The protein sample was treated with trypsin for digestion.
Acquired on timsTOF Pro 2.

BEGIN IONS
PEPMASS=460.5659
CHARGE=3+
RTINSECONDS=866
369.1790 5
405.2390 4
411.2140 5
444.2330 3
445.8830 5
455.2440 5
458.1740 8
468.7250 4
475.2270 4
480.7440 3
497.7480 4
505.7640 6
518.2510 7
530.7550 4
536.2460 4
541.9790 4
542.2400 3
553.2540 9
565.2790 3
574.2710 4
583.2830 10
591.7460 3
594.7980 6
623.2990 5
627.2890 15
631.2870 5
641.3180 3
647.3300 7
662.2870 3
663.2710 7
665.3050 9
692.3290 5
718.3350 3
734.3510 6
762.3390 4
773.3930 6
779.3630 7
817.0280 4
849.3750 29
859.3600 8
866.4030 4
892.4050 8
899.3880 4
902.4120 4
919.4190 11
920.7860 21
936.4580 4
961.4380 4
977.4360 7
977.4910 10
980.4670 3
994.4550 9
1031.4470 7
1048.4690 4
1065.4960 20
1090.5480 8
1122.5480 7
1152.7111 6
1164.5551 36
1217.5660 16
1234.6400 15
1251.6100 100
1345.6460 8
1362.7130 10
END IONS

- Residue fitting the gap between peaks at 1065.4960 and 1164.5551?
  A gap of 99.0591 fits valine (V), residue mass 99.0684.

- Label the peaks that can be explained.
  518.25 y4; 411.21 y6 2+ +RF; 936.46 y7 +D; 468.73 y7 2+; 1065.50 y8 +E; 1164.56 y9 +V; 1251.61 y10 +S; 553.25 b9 2+; 919.42 y7-NH3; 1048.47 y8-NH3; 574.27 y9-NH3 2+; 542.24 b5-NH3

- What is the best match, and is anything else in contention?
  KSVEDRFDQQK
ID confidence: secure

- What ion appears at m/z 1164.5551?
  m/z 1164.5551 is due to y9, that is, the last 9 residues (VEDRFDQQK), charge 1+.

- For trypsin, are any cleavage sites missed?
  Number missed: 2, directly after K1 and R6.

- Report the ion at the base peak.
  m/z 1251.6100 represents y10, namely the last 10 residues (SVEDRFDQQK), charge 1+.